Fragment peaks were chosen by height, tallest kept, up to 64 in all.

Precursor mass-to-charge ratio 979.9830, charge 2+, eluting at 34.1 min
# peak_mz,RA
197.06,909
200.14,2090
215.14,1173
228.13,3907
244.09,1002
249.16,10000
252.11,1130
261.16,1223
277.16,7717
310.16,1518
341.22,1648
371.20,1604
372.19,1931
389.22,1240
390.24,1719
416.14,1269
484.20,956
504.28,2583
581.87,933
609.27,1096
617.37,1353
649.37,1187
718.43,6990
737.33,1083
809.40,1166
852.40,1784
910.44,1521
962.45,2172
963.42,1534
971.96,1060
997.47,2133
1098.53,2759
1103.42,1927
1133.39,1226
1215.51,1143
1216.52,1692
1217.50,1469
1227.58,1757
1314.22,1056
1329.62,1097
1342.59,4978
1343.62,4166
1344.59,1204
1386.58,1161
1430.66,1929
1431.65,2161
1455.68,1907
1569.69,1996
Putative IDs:
1. YIINIDETSTC[+57.0215]FIQNK (99%)
Theoretical neutral mass: 1957.9455 Da
Cleavages seen: 12 of 15
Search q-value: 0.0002
Neutral mass: 1957.951 Da
Ions assigned:
| m/z | ion |
|---|---|
| 200.14 | IN-CO internal |
| 228.13 | IN internal |
| 249.16 | a2 |
| 261.16 | y2 |
| 277.16 | b2 |
| 341.22 | IIN internal |
| 371.20 | y3-H2O |
| 372.19 | y3-NH3 |
| 389.22 | y3 |
| 390.24 | b3 |
| 504.28 | b4 |
| 617.37 | b5 |
| 649.37 | y5 |
| 809.40 | y6 |
| 910.44 | y7 |
| 997.47 | y8 |
| 1098.53 | y9 |
| 1227.58 | y10 |
| 1342.59 | y11 |
| 1455.68 | y12 |
| 1569.69 | y13 |

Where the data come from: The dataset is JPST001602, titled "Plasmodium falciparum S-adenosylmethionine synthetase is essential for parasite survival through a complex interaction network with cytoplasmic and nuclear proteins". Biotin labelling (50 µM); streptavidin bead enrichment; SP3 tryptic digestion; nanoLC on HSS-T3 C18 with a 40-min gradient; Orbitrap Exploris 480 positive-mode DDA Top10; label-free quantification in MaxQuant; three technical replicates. Sample details: organism: Plasmodium falciparum; strain: NF54; extract: streptavidin pull-down of biotinylated proteins; method: nanoLC-MS/MS Orbitrap Exploris 480 DDA positive mode. Digest: trypsin. Fragmentation: HCD.